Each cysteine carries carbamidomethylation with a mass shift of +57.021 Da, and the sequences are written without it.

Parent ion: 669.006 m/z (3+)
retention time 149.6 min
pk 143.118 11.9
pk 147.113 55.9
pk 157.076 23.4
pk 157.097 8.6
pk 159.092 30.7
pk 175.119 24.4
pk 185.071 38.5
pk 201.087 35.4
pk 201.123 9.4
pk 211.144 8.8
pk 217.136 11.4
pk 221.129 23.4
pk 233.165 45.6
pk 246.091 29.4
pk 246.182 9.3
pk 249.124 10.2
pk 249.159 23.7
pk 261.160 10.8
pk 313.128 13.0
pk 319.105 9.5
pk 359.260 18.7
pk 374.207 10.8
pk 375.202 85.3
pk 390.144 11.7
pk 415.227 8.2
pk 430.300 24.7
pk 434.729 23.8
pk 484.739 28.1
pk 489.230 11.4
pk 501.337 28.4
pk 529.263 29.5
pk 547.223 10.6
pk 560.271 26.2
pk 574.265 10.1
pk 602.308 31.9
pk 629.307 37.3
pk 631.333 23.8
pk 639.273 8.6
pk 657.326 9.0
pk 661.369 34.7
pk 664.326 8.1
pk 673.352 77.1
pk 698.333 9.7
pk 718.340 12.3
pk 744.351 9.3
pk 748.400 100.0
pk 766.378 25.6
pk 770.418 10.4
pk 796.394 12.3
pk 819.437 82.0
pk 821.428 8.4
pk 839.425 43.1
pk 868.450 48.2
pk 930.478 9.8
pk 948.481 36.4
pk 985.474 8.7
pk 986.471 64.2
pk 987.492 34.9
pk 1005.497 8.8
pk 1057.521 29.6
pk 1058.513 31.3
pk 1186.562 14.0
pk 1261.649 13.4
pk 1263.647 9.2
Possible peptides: {"IPYLDAPSEAEASCAALVK": "99%"}
Elemental formula: C88H141N21O30S | Monoisotopic mass: 2003.9874 Da | Bond coverage: 15 of 18 | From protein: Flap endonuclease 1 (FEN1, P39748) | Position in protein: 150-168
Fragment annotation: 147.113 -> y1 +K, 246.182 -> y2 +V, 359.260 -> y3 +L, 430.300 -> y4 +A, 501.337 -> y5 +A, 661.369 -> y6 +C, 748.400 -> y7 +S, 819.437 -> y8 +A, 948.481 -> y9 +E, 211.144 -> b2 +IP, 374.207 -> b3 +Y, 602.308 -> b5 +LD, 673.352 -> b6 +A, 770.418 -> b7 +P, 986.471 -> b9 +SE, 1057.521 -> b10 +A, 1186.562 -> b11 +E, 930.478 -> y9-H2O, 839.425 -> b8-H2O, 201.087 -> internal EA, 319.105 -> internal ASC, 390.144 -> internal ASCA, 489.230 -> internal PYLD, 560.271 -> internal PYLDA, 657.326 -> internal PYLDAP

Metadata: Sample from Homo sapiens. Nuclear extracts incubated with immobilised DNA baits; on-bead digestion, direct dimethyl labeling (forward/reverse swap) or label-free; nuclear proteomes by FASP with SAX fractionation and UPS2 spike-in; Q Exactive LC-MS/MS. Recorded for this sample: material: peripheral blood mononuclear cell nuclear extract; treatment: none (nuclear proteome); extract: nuclear extract, FASP digest; method: label-free, SAX fractionation; fraction: SAX pH 4. Note that fragmentation was by HCD.